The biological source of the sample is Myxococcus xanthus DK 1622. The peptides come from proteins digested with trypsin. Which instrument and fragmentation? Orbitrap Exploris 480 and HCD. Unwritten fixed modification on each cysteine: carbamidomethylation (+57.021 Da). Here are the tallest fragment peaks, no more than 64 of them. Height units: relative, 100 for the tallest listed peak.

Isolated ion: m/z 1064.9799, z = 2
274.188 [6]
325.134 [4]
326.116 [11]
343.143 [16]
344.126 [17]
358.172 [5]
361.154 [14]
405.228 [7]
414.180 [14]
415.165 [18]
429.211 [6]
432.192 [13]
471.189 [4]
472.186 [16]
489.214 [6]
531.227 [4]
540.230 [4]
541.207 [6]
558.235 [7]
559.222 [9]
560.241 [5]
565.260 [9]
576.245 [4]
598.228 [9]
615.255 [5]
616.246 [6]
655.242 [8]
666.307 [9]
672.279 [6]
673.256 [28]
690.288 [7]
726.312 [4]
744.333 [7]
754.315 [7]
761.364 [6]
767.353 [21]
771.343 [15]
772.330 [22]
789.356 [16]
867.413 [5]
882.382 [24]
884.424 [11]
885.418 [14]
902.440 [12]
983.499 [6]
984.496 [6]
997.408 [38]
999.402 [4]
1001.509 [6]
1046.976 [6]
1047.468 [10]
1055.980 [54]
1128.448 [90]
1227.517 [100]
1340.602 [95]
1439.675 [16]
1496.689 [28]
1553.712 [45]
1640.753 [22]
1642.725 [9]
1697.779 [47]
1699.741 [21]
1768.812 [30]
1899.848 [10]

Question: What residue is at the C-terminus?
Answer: Arginine, written R.

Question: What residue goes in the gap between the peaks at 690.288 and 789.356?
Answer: The gap equals 99.068 and corresponds to valine (V), which has a residue mass of 99.068.

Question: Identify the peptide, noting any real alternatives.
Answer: QTMAGSGGVIVMDDTTCMVR (confident)

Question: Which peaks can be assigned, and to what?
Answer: 274.188 = y2, 405.228 = y3, 565.260 = y4, 666.307 = y5, 767.353 = y6, 882.382 = y7, 997.408 = y8, 1128.448 = y9, 1227.517 = y10, 1340.602 = y11, 1439.675 = y12, 1496.689 = y13, 1553.712 = y14, 1640.753 = y15, 1697.779 = y16, 1768.812 = y17, 1899.848 = y18, 361.154 = b3, 432.192 = b4, 489.214 = b5, 576.245 = b6, 690.288 = b8, 789.356 = b9, 902.440 = b10, 1001.509 = b11, 343.143 = b3-H2O, 344.126 = b3-NH3, 414.180 = b4-H2O, 415.165 = b4-NH3, 472.186 = b5-NH3, 558.235 = b6-H2O, 559.222 = b6-NH3, 615.255 = b7-H2O, 616.246 = b7-NH3, 672.279 = b8-H2O, 673.256 = b8-NH3, 771.343 = b9-H2O, 772.330 = b9-NH3, 884.424 = b10-H2O, 885.418 = b10-NH3, 983.499 = b11-H2O, 761.364 = a9, 1055.980 = precursor-H2O^2, 984.496 = b11-H2O M+1

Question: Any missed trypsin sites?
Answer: Zero missed sites.

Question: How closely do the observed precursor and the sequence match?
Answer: Using the theoretical m/z of 1064.9783, one obtains an error of +1.5 ppm.